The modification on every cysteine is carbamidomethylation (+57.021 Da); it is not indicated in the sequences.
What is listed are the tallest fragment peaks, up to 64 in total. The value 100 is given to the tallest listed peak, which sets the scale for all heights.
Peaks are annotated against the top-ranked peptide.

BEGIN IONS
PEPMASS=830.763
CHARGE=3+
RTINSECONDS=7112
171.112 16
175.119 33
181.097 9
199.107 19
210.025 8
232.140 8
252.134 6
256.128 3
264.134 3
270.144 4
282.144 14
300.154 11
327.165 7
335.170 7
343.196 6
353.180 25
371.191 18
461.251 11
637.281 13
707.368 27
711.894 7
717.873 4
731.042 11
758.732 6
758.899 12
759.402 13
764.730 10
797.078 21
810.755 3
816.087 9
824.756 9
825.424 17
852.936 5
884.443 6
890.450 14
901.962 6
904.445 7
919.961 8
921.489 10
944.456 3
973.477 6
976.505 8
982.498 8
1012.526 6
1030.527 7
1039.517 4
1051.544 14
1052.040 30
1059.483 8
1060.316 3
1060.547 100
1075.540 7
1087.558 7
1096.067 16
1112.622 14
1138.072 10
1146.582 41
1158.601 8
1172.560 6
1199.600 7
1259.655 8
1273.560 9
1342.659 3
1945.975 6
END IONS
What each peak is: y1 at 175.119, y7 at 921.489, y7²⁺ at 461.251, y11²⁺ at 717.873, y14²⁺ at 884.443, y15²⁺ at 919.961, y16²⁺ at 976.505, y18²⁺ at 1060.547, y19²⁺ at 1096.067, y19³⁺ at 731.042, y20²⁺ at 1146.582, y20³⁺ at 764.730, y21³⁺ at 797.078, b2 at 199.107, b3 at 300.154, b4 at 371.191, b21²⁺ at 1158.601, y18-H2O²⁺ at 1051.544, y18-NH3²⁺ at 1052.040, y19-NH3²⁺ at 1087.558, y20-NH3²⁺ at 1138.072, b2-H2O at 181.097, b3-H2O at 282.144, b4-H2O at 353.180, a2 at 171.112, a4 at 343.196, precursor-H2O³⁺ at 824.756, internal PTA-H2O at 252.134, internal PTA at 270.144
Suggested sequence: TPTAPALAFGEERLDYAELNRR 90%
Modifications: none
Elemental formula: C109H172N32O35
Calculated mass: 2489.2663 Da
Explained intensity: 63%
Cleavages seen: 10 of 21
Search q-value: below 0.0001
Species: Pseudomonas aeruginosa
Measured neutral mass: 2489.267 Da
Residues whose order the peaks leave open: P5-A6, F9-E11, E12-D15, Y16-R21

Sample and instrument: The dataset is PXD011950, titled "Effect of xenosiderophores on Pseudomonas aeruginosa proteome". The sample was prepared from Pseudomonas aeruginosa PAO1. Cells lysed by sonication; protein precipitated with ammonium acetate in methanol, reduced, alkylated and digested with trypsin; nanoLC-MS/MS on an EASY-nLC 1000 with a Q Exactive Plus, label-free shotgun proteomics. Experimental condition: strain: PAO1; material: cell lysate; medium: iron-starvation medium. Proteins were digested with trypsin.